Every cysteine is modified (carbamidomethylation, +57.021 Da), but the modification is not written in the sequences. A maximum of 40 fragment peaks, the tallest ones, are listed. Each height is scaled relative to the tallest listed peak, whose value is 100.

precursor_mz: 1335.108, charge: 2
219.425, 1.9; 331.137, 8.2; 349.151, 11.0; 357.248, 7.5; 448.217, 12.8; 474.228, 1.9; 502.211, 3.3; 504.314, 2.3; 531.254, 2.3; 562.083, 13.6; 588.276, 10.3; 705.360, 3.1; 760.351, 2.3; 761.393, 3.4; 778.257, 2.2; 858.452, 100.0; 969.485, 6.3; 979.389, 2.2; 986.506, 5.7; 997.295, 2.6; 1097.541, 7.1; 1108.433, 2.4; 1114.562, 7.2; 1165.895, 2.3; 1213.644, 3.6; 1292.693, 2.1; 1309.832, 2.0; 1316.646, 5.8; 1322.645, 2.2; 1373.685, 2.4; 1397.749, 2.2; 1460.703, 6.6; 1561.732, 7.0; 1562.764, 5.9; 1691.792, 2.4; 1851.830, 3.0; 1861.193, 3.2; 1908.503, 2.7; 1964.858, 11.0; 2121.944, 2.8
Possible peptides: {"[Carbamyl]-ASFVTGVNCETSCVQQPPCFPLK": "99%"}
Formula: C114H177N31O37S3; Share of listed intensity explained: 77%; Backbone bonds with an ion: 13 of 22; Taxon: Homo sapiens; Residues whose order the peaks leave open: A1-F3, T5-V7, N8-E10, P18-C19, P21-K23
Fragment annotation: 331.137 b3-H2O | 349.151 b3 | 357.248 y3 | 448.217 b4 | 502.211 internal-PPCF | 504.314 y4 | 531.254 b5-H2O | 588.276 b6-H2O | 705.360 b7 | 761.393 y6 | 858.452 y7 | 969.485 y8-NH3 | 986.506 y8 | 1097.541 y9-NH3 | 1114.562 y9 | 1213.644 y10 | 1373.685 y11 | 1460.703 y12 | 1561.732 y13 | 1964.858 y16

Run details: Taxon: Homo sapiens. Sample details: strain: NB4; material: cells; medium: RPMI-1640; method: label-free nanoLC-MS/MS, Q Exactive, Top10 HCD. The protein sample was treated with trypsin for digestion. Precursors were fragmented using HCD.